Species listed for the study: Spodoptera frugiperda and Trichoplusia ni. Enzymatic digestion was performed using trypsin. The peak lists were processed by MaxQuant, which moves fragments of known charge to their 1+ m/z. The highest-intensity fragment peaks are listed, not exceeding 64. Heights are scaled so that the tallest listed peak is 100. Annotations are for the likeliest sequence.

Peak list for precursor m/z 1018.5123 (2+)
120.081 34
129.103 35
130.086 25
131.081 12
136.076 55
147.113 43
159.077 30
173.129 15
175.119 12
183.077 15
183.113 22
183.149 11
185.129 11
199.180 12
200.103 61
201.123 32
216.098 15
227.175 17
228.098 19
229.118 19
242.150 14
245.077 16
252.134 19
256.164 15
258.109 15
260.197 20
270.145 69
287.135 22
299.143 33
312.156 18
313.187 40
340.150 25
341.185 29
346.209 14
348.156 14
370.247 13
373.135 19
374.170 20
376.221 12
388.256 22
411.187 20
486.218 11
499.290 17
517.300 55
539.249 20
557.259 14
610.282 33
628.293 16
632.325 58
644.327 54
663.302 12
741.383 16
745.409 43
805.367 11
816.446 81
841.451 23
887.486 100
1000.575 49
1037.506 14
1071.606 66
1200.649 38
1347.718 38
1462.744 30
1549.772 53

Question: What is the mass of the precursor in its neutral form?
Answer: Multiplying (m/z − 1.00728) by 2 gives a neutral mass of 2035.010 Da.

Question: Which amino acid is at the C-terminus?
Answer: K, that is, lysine.

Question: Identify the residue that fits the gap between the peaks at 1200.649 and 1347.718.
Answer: Measured gap 147.069 versus residue mass 147.068: a match to phenylalanine (F).

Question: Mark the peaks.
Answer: 147.11 y1 +K | 260.20 y2 +I | 388.26 y3 +Q | 517.30 y4 +E | 632.33 y5 +D | 745.41 y6 +L | 816.45 y7 +A | 887.49 y8 +A | 1000.58 y9 +L | 1071.61 y10 +A | 1200.65 y11 +E | 1347.72 y12 +F | 1462.74 y13 +D | 1549.77 y14 +S | 201.12 b2 +LS | 129.10 y1-H2O | 130.09 y1-NH3 | 370.25 y3-H2O | 499.29 y4-H2O | 183.11 b2-H2O | 270.15 b3-H2O | 341.19 b4-H2O | 557.26 b6-NH3 | 173.13 a2 | 131.08 SA-CO internal | 159.08 SA internal | 185.13 AL internal | 200.10 AQ internal | 216.10 QS internal | 229.12 LD internal | 242.15 QI internal | 245.08 DE internal | 256.16 ALA internal | 258.11 EQ internal | 287.14 SAQ internal | 348.16 FEA internal | 373.14 DEQ internal | 374.17 SSAQ internal | 486.22 LDEQ internal | 120.08 F immonium

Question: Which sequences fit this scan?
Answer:
* LSSAQSDFEALAALDEQIK [99%]

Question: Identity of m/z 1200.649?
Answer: The identity of the m/z 1200.649 peak is y11: the last 11 residues (EALAALDEQIK), charge 1+.

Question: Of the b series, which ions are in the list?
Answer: b2.

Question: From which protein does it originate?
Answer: Spectrin alpha chain isoform X1 (LOC118262349, A0A9R0DVP7, Spodoptera frugiperda), residues 2113 to 2131 (not unique: other genes encoding it, 1).